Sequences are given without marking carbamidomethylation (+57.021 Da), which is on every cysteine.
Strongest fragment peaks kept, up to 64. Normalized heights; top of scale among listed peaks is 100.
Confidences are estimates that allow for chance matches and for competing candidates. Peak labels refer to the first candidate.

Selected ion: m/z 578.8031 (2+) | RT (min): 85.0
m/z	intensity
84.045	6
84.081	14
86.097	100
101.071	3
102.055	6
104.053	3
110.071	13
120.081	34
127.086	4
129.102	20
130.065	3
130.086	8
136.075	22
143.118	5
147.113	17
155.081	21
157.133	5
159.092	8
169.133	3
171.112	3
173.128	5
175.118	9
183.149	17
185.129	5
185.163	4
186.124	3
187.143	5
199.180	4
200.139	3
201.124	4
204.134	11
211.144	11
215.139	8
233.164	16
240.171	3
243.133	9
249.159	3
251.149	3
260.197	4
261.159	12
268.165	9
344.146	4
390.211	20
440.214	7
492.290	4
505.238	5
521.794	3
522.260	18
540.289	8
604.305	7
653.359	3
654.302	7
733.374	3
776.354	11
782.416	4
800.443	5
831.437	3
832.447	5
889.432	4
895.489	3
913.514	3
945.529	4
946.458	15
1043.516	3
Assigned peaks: {"84.081": "imm K-NH3", "86.097": "imm L/I", "127.086": "int(PG-CO)", "129.102": "y1-H2O", "130.086": "y1-NH3", "143.118": "int(GL-CO)", "147.113": "y1", "155.081": "int(PG)", "159.092": "imm W", "171.112": "int(GL)", "183.149": "a2", "186.124": "y2-H2O", "204.134": "y2", "211.144": "b2", "240.171": "a3", "268.165": "b3", "390.211": "y3", "440.214": "int(PGLGD)", "505.238": "y4", "522.260": "y10(2+)", "604.305": "y5", "776.354": "y7", "889.432": "y8", "946.458": "y9", "1043.516": "y10"}
Proposed sequence: IPGLGDVDWGK [0.99]
Modified residues: none | Mass error: -0.7 ppm | Intensity explained: 58% | Bond coverage: 9 of 10 | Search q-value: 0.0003

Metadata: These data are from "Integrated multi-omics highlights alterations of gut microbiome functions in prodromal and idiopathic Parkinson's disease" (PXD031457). The sample: organism: human gut metagenome; material: feces. Cleavage enzyme: trypsin. Acquired on Q Exactive HF.